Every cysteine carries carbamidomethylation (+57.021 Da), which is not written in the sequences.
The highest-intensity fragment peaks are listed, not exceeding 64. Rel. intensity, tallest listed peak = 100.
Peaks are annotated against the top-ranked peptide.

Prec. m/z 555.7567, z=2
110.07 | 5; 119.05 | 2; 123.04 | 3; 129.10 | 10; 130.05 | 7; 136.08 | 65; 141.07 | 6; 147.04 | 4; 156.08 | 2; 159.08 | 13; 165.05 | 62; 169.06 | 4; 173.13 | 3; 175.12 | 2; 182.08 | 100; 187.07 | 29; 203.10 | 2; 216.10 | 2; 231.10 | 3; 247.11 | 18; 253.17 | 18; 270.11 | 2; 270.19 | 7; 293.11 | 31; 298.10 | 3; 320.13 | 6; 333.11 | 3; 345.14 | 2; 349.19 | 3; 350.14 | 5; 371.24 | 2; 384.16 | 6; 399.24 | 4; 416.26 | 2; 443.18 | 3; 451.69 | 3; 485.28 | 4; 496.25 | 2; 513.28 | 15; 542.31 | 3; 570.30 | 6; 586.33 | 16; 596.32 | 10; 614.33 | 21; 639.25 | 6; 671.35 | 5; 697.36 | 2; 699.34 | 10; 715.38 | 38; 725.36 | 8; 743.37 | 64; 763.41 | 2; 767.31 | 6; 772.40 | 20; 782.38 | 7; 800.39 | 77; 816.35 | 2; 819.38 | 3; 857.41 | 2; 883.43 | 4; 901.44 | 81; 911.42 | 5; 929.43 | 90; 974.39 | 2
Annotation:
| m/z | ion |
|---|---|
| 182.08 | y1 |
| 270.19 | b2 |
| 399.24 | b3 |
| 513.28 | b4 |
| 614.33 | b5 |
| 743.37 | b6 |
| 800.39 | b7 |
| 929.43 | b8 |
| 293.11 | y2-H2O |
| 350.14 | y3-H2O |
| 253.17 | b2-NH3 |
| 496.25 | b4-NH3 |
| 596.32 | b5-H2O |
| 725.36 | b6-H2O |
| 782.38 | b7-H2O |
| 911.42 | b8-H2O |
| 371.24 | a3 |
| 485.28 | a4 |
| 586.33 | a5 |
| 715.38 | a6 |
| 772.40 | a7 |
| 901.44 | a8 |
| 159.08 | int(EG-CO) |
| 169.06 | int(EG-H2O) |
| 187.07 | int(EG) |
| 203.10 | int(TE-CO) |
| 216.10 | int(NT) |
| 231.10 | int(TE) |
| 345.14 | int(ENT) |
| 136.08 | imm(Y) |
Suggested sequence: IRENTEGEY (very high, 99%)
Formula: C46H71N13O19
Monoisotopic mass: 1109.4989 Da
Precursor error: -0.1 ppm
Backbone bonds with an ion: 7 of 8
Measured neutral mass: 1109.499 Da
Stretches of unproven order: I1-R2

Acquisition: Organism(s): Caenorhabditis elegans. Conditions of this sample: strain: syp-4::ha(ie29); gfp::cosa-1(meIs8); genotype: HA-tagged SYP-4, GFP-tagged COSA-1; material: meiotic nuclei from germline; time: young adult (48 hours after L1); medium: peptone-enriched nematode growth medium with E. coli OP50; treatment: bait: anti-HA antibody (SYP-4::HA); extract: anti-HA immunoprecipitation, in-gel digestion. The sample was digested using chymotrypsin.